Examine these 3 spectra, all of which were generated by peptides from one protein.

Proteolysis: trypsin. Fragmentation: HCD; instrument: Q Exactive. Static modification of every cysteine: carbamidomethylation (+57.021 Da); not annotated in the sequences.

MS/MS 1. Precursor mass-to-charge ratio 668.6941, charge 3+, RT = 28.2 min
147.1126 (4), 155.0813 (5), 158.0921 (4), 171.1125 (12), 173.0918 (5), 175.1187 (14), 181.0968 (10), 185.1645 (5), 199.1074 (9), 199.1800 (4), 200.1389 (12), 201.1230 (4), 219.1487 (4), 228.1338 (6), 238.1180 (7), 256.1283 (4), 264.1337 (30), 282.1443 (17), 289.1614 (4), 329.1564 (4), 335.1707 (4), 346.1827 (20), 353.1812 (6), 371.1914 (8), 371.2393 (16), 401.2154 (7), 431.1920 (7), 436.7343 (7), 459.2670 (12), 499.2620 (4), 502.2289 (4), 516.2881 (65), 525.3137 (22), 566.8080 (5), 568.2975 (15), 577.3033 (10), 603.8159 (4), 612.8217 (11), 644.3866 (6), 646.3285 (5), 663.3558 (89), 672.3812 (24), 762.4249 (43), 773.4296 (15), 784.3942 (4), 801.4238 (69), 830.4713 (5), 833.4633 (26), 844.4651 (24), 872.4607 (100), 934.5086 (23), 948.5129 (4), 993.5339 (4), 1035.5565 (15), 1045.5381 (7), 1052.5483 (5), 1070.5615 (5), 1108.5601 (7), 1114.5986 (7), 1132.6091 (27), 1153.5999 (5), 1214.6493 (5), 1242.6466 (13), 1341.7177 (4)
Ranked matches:
1) RLTPGFEAPTTAVFGLGNR | 0.99
Peaks accounted for: 175.1187 y(1), 289.1614 y(2), 346.1827 y(3), 459.2670 y(4), 516.2881 y(5), 663.3558 y(6), 762.4249 y(7), 833.4633 y(8), 934.5086 y(9), 1035.5565 y(10), 1132.6091 y(11), 566.8080 y(11)++, 371.2393 b(3), 525.3137 b(5), 672.3812 b(6), 801.4238 b(7), 401.2154 b(7)++, 872.4607 b(8), 436.7343 b(8)++, 1070.5615 b(10), 1242.6466 b(12), 1341.7177 b(13), 158.0921 y(1)-NH3, 329.1564 y(3)-NH3, 499.2620 y(5)-NH3, 646.3285 y(6)-NH3, 1114.5986 y(11)-H2O, 784.3942 b(7)-NH3, 1052.5483 b(10)-H2O, 1153.5999 b(11)-H2O, 577.3033 b(11)-H2O++, 612.8217 b(12)-H2O++, 644.3866 a(6), 773.4296 a(7), 844.4651 a(8), 1214.6493 a(12), 155.0813 internal PG, 171.1125 internal AV, 173.0918 internal TA, 181.0968 internal TP-H2O, 199.1074 internal TP, 228.1338 internal GLG, 238.1180 internal TPG-H2O, 256.1283 internal TPG, 371.1914 internal APTT, 431.1920 internal PGFE, 502.2289 internal PGFEA

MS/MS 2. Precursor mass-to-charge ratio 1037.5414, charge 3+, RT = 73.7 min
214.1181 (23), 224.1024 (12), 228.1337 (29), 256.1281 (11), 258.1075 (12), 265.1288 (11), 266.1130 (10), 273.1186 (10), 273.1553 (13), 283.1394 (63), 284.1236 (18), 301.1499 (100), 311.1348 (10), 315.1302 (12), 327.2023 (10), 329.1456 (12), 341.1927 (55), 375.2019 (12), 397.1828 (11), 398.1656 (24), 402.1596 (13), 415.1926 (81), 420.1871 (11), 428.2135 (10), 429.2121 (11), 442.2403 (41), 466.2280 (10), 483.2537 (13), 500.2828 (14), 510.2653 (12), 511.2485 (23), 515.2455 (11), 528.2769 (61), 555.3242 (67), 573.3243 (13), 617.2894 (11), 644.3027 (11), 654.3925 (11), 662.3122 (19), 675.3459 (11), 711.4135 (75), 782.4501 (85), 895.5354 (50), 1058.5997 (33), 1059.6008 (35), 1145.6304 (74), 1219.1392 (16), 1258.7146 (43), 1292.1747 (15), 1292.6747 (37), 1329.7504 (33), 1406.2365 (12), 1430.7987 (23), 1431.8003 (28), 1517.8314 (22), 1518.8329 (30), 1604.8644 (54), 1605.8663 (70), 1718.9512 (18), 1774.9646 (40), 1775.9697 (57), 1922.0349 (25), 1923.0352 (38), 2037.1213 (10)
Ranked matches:
1) NSVNIFSGQELFGLSSTALSYIAGVLTHGK | 0.99
Peaks accounted for: 341.1927 y(3), 442.2403 y(4), 555.3242 y(5), 654.3925 y(6), 711.4135 y(7), 782.4501 y(8), 895.5354 y(9), 1058.5997 y(10), 1145.6304 y(11), 573.3243 y(11)++, 1258.7146 y(12), 1329.7504 y(13), 1430.7987 y(14), 1517.8314 y(15), 1604.8644 y(16), 1774.9646 y(18), 1922.0349 y(19), 1292.1747 y(25)++, 301.1499 b(3), 415.1926 b(4), 528.2769 b(5), 675.3459 b(6), 283.1394 b(3)-H2O, 284.1236 b(3)-NH3, 397.1828 b(4)-H2O, 398.1656 b(4)-NH3, 510.2653 b(5)-H2O, 511.2485 b(5)-NH3, 273.1553 a(3), 500.2828 a(5), 214.1181 internal VN, 228.1337 internal NI, 258.1075 internal QE, 273.1186 internal SGQ, 315.1302 internal GQE, 327.2023 internal VNI, 375.2019 internal NIF, 402.1596 internal SGQE, 420.1871 internal FSGQ, 428.2135 internal GQEL, 1059.6008 y(10) M+1, 1292.6747 y(25)++ M+1, 1431.8003 y(14) M+1, 1518.8329 y(15) M+1, 1605.8663 y(16) M+1, 1775.9697 y(18) M+1, 1923.0352 y(19) M+1

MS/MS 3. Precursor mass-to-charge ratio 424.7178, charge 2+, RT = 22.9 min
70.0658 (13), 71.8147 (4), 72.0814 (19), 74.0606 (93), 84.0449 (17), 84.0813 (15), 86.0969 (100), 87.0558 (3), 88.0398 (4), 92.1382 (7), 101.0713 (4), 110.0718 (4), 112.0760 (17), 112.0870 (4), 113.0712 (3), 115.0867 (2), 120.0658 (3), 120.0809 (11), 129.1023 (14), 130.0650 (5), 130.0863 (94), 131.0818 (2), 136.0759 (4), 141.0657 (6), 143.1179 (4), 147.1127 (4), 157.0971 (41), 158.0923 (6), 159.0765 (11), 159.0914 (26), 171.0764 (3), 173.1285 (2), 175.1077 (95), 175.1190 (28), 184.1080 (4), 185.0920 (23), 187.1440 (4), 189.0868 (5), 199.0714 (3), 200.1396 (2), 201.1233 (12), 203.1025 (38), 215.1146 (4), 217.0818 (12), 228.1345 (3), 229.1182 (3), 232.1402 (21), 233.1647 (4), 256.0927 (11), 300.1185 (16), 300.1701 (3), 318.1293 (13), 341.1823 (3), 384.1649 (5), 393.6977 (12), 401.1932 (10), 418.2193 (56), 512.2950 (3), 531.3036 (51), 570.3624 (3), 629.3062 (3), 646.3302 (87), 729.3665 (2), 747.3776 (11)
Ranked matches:
1) TTDIWGR | 0.99
Peaks accounted for: 175.1190 y(1), 232.1402 y(2), 418.2193 y(3), 531.3036 y(4), 646.3302 y(5), 747.3776 y(6), 203.1025 b(2), 318.1293 b(3), 158.0923 y(1)-NH3, 215.1146 y(2)-NH3, 401.1932 y(3)-NH3, 629.3062 y(5)-NH3, 729.3665 y(6)-H2O, 185.0920 b(2)-H2O, 300.1185 b(3)-H2O, 74.0606 a(1), 175.1077 a(2), 189.0868 internal TD-CO, 199.0714 internal TD-H2O, 201.1233 internal DI-CO, 217.0818 internal TD, 229.1182 internal DI, 300.1701 internal IW, 86.0969 imm. L/I, 88.0398 imm. D, 112.0870 imm. R-NH3, 159.0914 imm. W

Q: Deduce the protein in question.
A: Glutamine synthetase, glutamate--ammonia ligase (glnA, B5Y9Y6, Coprothermobacter proteolyticus).

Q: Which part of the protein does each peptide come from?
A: TTDIWGR (22-28), NSVNIFSGQELFGLSSTALSYIAGVLTHGK (269-298), RLTPGFEAPTTAVFGLGNR (313-331).

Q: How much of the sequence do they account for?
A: 56 out of 456 residues (12%).